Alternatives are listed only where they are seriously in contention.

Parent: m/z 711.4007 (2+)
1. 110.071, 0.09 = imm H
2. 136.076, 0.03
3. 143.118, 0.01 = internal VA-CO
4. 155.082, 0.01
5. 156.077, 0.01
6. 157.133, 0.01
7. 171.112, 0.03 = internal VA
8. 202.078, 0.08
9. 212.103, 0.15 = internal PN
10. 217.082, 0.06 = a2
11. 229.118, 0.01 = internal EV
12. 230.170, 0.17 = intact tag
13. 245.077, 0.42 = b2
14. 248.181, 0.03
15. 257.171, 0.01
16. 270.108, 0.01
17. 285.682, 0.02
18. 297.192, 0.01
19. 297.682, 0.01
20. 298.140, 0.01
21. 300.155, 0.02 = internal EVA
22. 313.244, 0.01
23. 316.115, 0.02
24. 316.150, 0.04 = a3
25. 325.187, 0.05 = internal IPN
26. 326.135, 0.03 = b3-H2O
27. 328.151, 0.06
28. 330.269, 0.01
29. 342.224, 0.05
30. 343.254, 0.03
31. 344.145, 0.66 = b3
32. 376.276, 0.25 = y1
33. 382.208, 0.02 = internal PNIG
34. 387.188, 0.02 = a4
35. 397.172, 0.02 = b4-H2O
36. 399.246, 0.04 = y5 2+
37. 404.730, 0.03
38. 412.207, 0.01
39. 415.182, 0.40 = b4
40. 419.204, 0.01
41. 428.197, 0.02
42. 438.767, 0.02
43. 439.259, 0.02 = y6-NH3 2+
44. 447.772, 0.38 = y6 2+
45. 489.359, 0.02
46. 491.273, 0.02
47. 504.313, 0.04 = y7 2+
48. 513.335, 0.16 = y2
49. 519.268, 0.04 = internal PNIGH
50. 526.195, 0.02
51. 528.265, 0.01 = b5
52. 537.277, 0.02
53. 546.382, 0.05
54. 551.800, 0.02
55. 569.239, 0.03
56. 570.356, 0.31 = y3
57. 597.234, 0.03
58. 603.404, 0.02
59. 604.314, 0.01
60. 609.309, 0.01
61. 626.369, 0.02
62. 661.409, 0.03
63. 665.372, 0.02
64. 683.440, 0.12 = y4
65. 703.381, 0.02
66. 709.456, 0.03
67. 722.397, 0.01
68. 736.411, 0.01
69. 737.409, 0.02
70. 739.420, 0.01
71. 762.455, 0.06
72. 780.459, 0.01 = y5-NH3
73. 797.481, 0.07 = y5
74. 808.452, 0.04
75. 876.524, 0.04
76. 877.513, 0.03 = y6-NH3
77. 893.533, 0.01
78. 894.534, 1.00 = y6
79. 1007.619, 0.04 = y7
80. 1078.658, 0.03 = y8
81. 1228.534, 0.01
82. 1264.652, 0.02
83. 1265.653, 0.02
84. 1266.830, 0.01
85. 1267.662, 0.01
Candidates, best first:
- DEVAIPNIGHK[TMT6plex] (prob. 0.99)
Modifications: a TMT 6/10/11-plex tag on K11
Elemental formula: C60[13C]4H105N16[15N]O19
Precursor mass error: -0.6 ppm
Bond coverage: 9 of 10
From protein: ATP synthase subunit a (atpB, A0A1Z3W0S4)
Measured neutral mass: 1420.787 Da
Order not fixed by the main ion series: D1-E2

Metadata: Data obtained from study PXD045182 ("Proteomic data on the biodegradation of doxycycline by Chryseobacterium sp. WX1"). The material is from Chryseobacterium sp. P567. Experimental condition: strain: WX1; material: cells; time: 24 h; medium: doxycycline degradation medium. Proteins were proteolysed with trypsin. Fragmentation: HCD; instrument: Orbitrap Exploris 480.